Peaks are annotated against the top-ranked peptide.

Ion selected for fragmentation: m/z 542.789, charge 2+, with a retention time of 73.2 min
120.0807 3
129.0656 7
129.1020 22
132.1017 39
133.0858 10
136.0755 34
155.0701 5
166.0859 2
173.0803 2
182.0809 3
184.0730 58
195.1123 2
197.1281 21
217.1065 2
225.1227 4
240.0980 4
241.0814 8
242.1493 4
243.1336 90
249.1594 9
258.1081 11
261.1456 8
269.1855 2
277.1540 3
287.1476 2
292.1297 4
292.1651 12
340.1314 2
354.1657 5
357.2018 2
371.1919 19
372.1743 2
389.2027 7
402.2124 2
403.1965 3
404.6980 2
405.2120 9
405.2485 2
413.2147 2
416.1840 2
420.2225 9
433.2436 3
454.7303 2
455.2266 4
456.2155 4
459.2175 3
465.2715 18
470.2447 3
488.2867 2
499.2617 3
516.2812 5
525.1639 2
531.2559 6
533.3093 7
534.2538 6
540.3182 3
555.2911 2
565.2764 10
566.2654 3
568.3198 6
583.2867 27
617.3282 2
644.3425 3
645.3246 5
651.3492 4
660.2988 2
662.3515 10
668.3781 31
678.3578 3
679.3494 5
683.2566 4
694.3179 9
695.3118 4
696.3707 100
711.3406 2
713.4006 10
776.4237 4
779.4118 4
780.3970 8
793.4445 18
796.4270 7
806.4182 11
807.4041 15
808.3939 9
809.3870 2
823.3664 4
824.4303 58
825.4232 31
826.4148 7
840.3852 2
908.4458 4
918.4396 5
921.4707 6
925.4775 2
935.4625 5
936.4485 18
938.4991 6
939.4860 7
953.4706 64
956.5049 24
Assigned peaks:
132.10 → y1 +L
261.15 → y2 +E
389.20 → y3 +Q
793.44 → y6 +KYI
956.50 → y7 +Y
129.07 → b2 +GA
292.13 → b3 +Y
420.22 → b4 +K
583.29 → b5 +Y
696.37 → b6 +I
824.43 → b7 +Q
953.47 → b8 +E
243.13 → y2-H2O
371.19 → y3-H2O
372.17 → y3-NH3
776.42 → y6-NH3
938.50 → y7-H2O
939.49 → y7-NH3
470.24 → y7-NH3^2+
402.21 → b4-H2O
403.20 → b4-NH3
565.28 → b5-H2O
566.27 → b5-NH3
678.36 → b6-H2O
679.35 → b6-NH3
806.42 → b7-H2O
807.40 → b7-NH3
935.46 → b8-H2O
936.45 → b8-NH3
555.29 → a5
668.38 → a6
925.48 → a8
240.10 → internal QE-H2O
242.15 → internal IQ
249.16 → internal YI-CO
258.11 → internal QE
277.15 → internal YI
292.17 → internal YK
405.21 → internal YIQ
405.25 → internal KYI
455.23 → internal YKY
533.31 → internal KYIQ
534.25 → internal YIQE
136.08 → Y immonium
Candidate sequences:
- GAYKYIQEL: near certain
Modified residues: none
Elemental formula: C51H77N11O15
Matched intensity: 66%
Bonds covered: 7 of 8
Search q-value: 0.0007
Observed mass: 1083.563 Da

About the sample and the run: Material from Homo sapiens was analysed. Experimental condition: strain: CAMA-1; material: cell line; health: breast adenocarcinoma (HR+); treatment: abemaciclib. No protease digestion was performed before the peptides were measured. Which instrument? LTQ FT.